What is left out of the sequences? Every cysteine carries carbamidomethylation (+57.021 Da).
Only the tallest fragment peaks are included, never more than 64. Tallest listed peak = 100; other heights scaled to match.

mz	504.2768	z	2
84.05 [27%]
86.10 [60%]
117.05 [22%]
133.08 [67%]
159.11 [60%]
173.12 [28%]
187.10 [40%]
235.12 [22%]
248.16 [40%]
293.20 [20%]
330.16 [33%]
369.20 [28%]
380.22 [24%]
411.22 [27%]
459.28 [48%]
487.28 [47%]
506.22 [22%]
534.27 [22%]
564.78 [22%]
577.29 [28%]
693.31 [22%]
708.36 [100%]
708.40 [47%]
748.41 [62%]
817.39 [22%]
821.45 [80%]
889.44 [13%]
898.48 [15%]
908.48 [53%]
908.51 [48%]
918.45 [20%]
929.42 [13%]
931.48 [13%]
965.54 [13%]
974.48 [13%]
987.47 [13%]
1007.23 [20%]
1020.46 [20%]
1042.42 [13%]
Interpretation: VSISEIMTK
Conf.: 0.95
Formula: C43H78N10O15S
Theoretical neutral mass: 1006.5369 Da
Mass error: +2.1 ppm
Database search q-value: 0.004
Neutral mass: 1006.539 Da
Order not fixed by the main ion series: S4-M7, T8-K9
Peak annotations: [(248.16, "y2"), (708.36, "y6"), (821.45, "y7"), (411.22, "y7²⁺"), (908.48, "y8"), (84.05, "imm(E-H2O)"), (86.10, "imm(L/I)")]

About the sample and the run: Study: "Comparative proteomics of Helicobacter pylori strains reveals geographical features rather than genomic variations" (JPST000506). The sample: organism: Helicobacter pylori. Enzyme: trypsin.